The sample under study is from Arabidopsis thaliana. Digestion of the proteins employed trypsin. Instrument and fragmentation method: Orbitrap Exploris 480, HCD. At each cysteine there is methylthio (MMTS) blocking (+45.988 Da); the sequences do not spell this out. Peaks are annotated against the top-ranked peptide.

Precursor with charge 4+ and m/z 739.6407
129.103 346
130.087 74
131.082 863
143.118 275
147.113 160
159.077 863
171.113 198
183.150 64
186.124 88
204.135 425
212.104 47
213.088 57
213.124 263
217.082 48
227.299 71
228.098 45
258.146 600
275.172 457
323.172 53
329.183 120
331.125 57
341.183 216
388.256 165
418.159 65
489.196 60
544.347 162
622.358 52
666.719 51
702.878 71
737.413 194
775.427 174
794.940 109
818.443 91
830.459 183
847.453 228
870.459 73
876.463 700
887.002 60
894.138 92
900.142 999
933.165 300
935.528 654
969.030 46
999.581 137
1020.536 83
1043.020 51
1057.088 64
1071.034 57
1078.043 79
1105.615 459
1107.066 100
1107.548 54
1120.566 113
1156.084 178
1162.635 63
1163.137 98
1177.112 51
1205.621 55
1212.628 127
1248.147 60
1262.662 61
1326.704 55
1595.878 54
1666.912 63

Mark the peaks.
129.103,y1-H2O
130.087,y1-NH3
131.082,a2
143.118,AV-CO internal
147.113,y1
159.077,b2
171.113,AV internal
186.124,y2-H2O
204.135,y2
212.104,NP internal
213.088,PD internal
217.082,SE internal
258.146,b3
275.172,y3
329.183,b4
331.125,SEN internal
341.183,PDK internal
388.256,y4
418.159,SSEN internal
544.347,y6
622.358,PDKPIA internal
666.719,y19³⁺
702.878,y13²⁺
737.413,y21³⁺
775.427,y22³⁺
794.940,y15²⁺
818.443,y23³⁺
830.459,y16²⁺
847.453,y24³⁺
876.463,y25³⁺
887.002,y17²⁺
900.142,y26³⁺
933.165,y27³⁺
935.528,y18²⁺
999.581,y19²⁺
1020.536,y10
1057.088,y20²⁺
1105.615,y21²⁺
1162.635,y22²⁺
1163.137,y22²⁺ M+1

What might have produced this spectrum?
SAVASSENPDKPIALAVERPTYDGVIAGK, probability 0.99